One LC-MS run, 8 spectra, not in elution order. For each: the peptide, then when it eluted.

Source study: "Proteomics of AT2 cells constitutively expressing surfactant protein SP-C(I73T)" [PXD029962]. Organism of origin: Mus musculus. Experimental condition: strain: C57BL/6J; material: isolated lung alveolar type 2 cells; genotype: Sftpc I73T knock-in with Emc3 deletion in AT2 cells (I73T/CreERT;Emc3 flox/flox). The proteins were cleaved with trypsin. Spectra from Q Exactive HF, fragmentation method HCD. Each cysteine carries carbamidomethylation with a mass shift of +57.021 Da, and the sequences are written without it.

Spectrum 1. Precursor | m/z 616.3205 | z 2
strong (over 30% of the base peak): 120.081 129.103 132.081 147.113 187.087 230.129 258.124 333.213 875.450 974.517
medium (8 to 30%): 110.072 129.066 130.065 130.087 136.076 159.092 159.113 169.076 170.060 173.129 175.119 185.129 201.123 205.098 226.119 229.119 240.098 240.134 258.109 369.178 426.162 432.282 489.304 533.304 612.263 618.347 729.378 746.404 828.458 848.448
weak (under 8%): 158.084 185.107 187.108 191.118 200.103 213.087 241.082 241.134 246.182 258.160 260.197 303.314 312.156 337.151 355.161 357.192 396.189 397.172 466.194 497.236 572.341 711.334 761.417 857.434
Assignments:
| m/z | ion |
|---|---|
| 147.113 | y1 |
| 246.182 | y2 |
| 333.213 | y3 |
| 432.282 | y4 |
| 489.304 | y5 |
| 618.347 | y6 |
| 746.404 | y7 |
| 875.450 | y8 |
| 974.517 | y9 |
| 258.124 | b2 |
| 357.192 | b3 |
| 129.103 | y1-H2O |
| 130.087 | y1-NH3 |
| 729.378 | y7-NH3 |
| 857.434 | y8-H2O |
| 230.129 | a2 |
| 159.113 | internal VS-CO |
| 187.108 | internal VS |
| 201.123 | internal VE-CO |
| 229.119 | internal VE |
| 240.098 | internal EQ-H2O |
| 258.109 | internal EQ |
| 159.092 | imm. W |
Top hit: AWVEQEGVSVK
Conf.: near certain
tR = 53.0 min

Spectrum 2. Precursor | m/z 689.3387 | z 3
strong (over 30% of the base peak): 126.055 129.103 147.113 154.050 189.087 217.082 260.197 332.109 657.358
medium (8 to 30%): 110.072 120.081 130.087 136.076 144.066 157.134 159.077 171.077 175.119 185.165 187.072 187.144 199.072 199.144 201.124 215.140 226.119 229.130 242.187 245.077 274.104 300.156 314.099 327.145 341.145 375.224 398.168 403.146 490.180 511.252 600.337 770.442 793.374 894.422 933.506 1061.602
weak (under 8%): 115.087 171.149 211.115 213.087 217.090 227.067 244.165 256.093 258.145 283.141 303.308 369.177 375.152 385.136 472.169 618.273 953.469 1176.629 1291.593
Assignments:
| m/z | ion |
|---|---|
| 147.113 | y1 |
| 260.197 | y2 |
| 375.224 | y3 |
| 600.337 | y5 |
| 657.358 | y6 |
| 770.442 | y7 |
| 933.506 | y8 |
| 1061.602 | y9 |
| 1176.629 | y10 |
| 217.082 | b2 |
| 332.109 | b3 |
| 403.146 | b4 |
| 129.103 | y1-H2O |
| 130.087 | y1-NH3 |
| 242.187 | y2-H2O |
| 199.072 | b2-H2O |
| 314.099 | b3-H2O |
| 385.136 | b4-H2O |
| 189.087 | a2 |
| 375.152 | a4 |
| 159.077 | internal TG |
| 187.072 | internal DA |
| 187.144 | internal IT-CO |
| 215.140 | internal IT |
| 226.119 | internal PQ |
| 227.067 | internal ED-H2O |
| 245.077 | internal ED |
| 256.093 | internal TGD-H2O |
| 274.104 | internal TGD |
| 283.141 | internal GPQ |
| 300.156 | internal DAI |
| 341.145 | internal PQD |
| 398.168 | internal GPQD |
| 136.076 | imm. Y |
Top hit: SEDAITGDTDKYLGPQDLK
Conf.: near certain
tR = 74.7 min

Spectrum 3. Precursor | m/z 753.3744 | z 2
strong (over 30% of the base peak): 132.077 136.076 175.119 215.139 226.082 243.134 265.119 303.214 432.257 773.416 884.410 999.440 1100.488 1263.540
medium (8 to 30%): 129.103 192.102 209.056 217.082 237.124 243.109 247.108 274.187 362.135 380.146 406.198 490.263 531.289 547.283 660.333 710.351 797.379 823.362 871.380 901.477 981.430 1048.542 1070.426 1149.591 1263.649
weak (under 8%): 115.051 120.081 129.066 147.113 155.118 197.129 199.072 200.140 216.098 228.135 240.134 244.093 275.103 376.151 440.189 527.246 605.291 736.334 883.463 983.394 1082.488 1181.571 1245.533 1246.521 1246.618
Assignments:
| m/z | ion |
|---|---|
| 175.119 | y1 |
| 274.187 | y2 |
| 531.289 | y4 |
| 660.333 | y5 |
| 773.416 | y6 |
| 901.477 | y7 |
| 1048.542 | y8 |
| 1149.591 | y9 |
| 243.109 | b2 |
| 883.463 | y7-H2O |
| 1246.618 | y10-NH3 |
| 226.082 | b2-NH3 |
| 440.189 | b4-H2O |
| 490.263 | internal TFQL |
| 120.081 | imm. F |
Top hit: NQNTFQLEQEVR
Conf.: near certain
tR = 62.9 min

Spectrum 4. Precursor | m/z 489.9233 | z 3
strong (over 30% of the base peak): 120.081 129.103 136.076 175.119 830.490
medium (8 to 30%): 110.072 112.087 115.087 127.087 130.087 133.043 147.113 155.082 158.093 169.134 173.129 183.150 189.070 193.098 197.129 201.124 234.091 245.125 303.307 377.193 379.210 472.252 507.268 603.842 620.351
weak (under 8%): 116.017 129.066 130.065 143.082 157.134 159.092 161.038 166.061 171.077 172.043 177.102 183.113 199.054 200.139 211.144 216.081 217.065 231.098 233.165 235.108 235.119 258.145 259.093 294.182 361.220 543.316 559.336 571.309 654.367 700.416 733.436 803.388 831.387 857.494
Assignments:
| m/z | ion |
|---|---|
| 175.119 | y1 |
| 379.210 | y3 |
| 507.268 | y4 |
| 620.351 | y5 |
| 733.436 | y6 |
| 830.490 | y7 |
| 603.842 | y10++ |
| 654.367 | y11++ |
| 158.093 | y1-NH3 |
| 831.387 | b7-NH3 |
| 133.043 | a1 |
| 234.091 | a2 |
| 183.150 | internal PI-CO |
| 211.144 | internal PI |
| 377.193 | internal GYR |
| 112.087 | imm. R-NH3 |
| 120.081 | imm. F |
| 136.076 | imm. Y |
Top hit: CTGYRPILQGFR
Conf.: near certain
tR = 74.3 min

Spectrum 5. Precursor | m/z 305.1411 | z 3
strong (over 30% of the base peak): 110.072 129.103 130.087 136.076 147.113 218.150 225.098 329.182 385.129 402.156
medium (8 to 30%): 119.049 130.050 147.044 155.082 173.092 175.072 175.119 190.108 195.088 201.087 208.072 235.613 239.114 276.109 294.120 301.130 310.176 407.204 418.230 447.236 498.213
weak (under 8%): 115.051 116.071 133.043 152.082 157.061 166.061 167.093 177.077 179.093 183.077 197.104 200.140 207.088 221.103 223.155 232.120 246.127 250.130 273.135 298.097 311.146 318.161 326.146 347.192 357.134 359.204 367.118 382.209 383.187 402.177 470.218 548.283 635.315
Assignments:
| m/z | ion |
|---|---|
| 147.113 | y1 |
| 310.176 | y2 |
| 447.236 | y3 |
| 548.283 | y4 |
| 635.315 | y5 |
| 318.161 | y5++ |
| 129.103 | y1-H2O |
| 130.087 | y1-NH3 |
| 326.146 | internal STH |
| 402.177 | internal THY |
| 110.072 | imm. H |
| 136.076 | imm. Y |
Top hit: YDSTHYK
Conf.: near certain
tR = 8.6 min

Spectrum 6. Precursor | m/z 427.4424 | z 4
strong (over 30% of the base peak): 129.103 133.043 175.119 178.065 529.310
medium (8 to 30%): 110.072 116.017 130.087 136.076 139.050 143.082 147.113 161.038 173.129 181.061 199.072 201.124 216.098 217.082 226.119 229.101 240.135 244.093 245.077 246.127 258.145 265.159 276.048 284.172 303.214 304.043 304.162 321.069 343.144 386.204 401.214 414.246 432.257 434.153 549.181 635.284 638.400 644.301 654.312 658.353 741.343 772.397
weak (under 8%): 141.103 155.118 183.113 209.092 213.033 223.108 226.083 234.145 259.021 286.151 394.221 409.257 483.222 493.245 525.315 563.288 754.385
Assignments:
| m/z | ion |
|---|---|
| 147.113 | y1 |
| 303.214 | y2 |
| 432.257 | y3 |
| 529.310 | y4 |
| 265.159 | y4++ |
| 658.353 | y5 |
| 772.397 | y6 |
| 321.069 | b2 |
| 434.153 | b3 |
| 549.181 | b4 |
| 129.103 | y1-H2O |
| 130.087 | y1-NH3 |
| 414.246 | y3-H2O |
| 754.385 | y6-H2O |
| 133.043 | a1 |
Top hit: CCLDEEKNEPERK
Conf.: near certain
tR = 10.8 min

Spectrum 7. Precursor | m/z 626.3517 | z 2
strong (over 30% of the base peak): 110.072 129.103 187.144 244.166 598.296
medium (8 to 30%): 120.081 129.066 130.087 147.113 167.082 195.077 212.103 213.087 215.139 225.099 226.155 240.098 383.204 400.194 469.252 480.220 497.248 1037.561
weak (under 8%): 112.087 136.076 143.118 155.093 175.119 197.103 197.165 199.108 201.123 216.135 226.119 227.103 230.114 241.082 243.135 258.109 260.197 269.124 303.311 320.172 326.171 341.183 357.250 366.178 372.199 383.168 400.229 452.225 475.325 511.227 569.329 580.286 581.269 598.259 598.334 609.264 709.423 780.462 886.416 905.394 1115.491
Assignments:
| m/z | ion |
|---|---|
| 147.113 | y1 |
| 260.197 | y2 |
| 475.325 | y4 |
| 709.423 | y6 |
| 780.462 | y7 |
| 1037.561 | y9 |
| 215.139 | b2 |
| 129.103 | y1-H2O |
| 130.087 | y1-NH3 |
| 326.171 | b3-H2O |
| 187.144 | a2 |
| 120.081 | imm. F |
Top hit: TIEQASFSKLK
Conf.: near certain
tR = 45.6 min

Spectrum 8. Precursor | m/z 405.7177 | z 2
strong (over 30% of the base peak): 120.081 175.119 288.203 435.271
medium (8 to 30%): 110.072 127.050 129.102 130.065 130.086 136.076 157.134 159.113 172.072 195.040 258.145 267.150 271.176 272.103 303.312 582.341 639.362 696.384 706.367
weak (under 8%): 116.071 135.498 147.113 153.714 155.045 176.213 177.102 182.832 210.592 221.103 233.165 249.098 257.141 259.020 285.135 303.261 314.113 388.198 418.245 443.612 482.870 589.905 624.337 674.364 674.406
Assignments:
| m/z | ion |
|---|---|
| 175.119 | y1 |
| 288.203 | y2 |
| 435.271 | y3 |
| 582.341 | y4 |
| 639.362 | y5 |
| 696.384 | y6 |
| 172.072 | b2 |
| 271.176 | y2-NH3 |
| 418.245 | y3-NH3 |
| 155.045 | b2-NH3 |
| 120.081 | imm. F |
Top hit: NGGFFLR
Conf.: near certain
tR = 71.0 min